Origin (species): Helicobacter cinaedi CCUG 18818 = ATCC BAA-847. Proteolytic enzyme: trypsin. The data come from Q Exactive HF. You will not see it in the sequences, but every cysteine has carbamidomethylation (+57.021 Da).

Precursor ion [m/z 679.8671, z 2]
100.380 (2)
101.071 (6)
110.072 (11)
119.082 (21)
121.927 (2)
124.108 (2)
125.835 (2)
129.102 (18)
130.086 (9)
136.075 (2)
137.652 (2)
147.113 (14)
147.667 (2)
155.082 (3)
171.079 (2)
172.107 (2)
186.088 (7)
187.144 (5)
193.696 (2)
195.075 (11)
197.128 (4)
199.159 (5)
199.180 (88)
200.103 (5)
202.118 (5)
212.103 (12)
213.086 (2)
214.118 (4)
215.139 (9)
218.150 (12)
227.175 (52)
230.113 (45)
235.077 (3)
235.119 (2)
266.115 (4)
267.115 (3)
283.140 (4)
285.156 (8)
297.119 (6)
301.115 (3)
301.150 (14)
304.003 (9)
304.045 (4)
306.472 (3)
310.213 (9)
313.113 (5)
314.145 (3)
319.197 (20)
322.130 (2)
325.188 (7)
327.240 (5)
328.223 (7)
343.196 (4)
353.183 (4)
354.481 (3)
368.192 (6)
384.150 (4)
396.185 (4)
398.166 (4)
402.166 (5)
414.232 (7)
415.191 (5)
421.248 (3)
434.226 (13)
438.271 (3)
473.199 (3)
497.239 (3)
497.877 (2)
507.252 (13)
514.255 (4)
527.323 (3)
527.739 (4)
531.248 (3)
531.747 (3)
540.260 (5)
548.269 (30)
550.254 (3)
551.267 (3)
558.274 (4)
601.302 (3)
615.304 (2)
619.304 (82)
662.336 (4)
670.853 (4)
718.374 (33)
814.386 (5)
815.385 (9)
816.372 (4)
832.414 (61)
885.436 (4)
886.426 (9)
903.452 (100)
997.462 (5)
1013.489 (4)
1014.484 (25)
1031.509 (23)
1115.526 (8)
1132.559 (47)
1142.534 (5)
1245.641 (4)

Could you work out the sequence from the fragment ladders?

The precursor has m/z 679.8671 and charge 2+, which gives a neutral mass of 1357.720 Da.

Take water plus a proton (19.018) as the start and read the y series from the C-terminus:
y1 147.113: +128.095 = K
y2 218.150: +71.037 = A
y3 319.197: +101.047 = T
y4 434.226: +115.029 = D
y5 548.269: +114.043 = N
y6 619.304: +71.035 = A
y7 718.374: +99.070 = V
y8 832.414: +114.040 = N
y9 903.452: +71.038 = A
y10 1031.509: +128.057 = Q
y11 1132.559: +101.050 = T
y12 1245.641: +113.082 = L/I
What remains between the final y ion and the whole peptide (MH+)? 113.09 = L/I

b ladder (N-terminus first), start = proton (1.007):
b2 227.175: +226.168 = perhaps L/I + L/I
b3 328.223: +101.048 = T
b5 527.323: +199.100 = a gap that may be A + Q (this step gives no order)

The matching peptide is LLTQANVANDTAK; 1357.720 Da is its calculated mass. The mass differences alone cannot distinguish L from I.

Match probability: 0.99
Peak labels:
101.071: immonium Q
129.102: y1-18
130.086: y1-17
147.113: y1
172.107: int(QA-28)
186.088: int(AN)
187.144: int(LT-28)
197.128: int(LT-18)
199.180: a2
200.103: int(QA)
202.118: int(TQ-28)
212.103: int(TQ-18)
214.118: int(NV)
215.139: int(LT)
218.150: y2
227.175: b2
230.113: int(TQ)
285.156: int(ANV)
301.115: int(AND)
301.150: y6-18^2
310.213: b3-18
314.145: int(QAN)
319.197: y3
325.188: int(LTQ-18)
328.223: b3
343.196: int(LTQ)
414.232: int(LTQA)
415.191: int(TQAN)
434.226: y4
438.271: b4-18
507.252: y10-18^2
527.323: b5
548.269: y5
558.274: y11-17^2
619.304: y6
718.374: y7
815.385: y8-17
832.414: y8
885.436: y9-18
886.426: y9-17
903.452: y9
1014.484: y10-17
1031.509: y10
1115.526: y11-17
1132.559: y11
1245.641: y12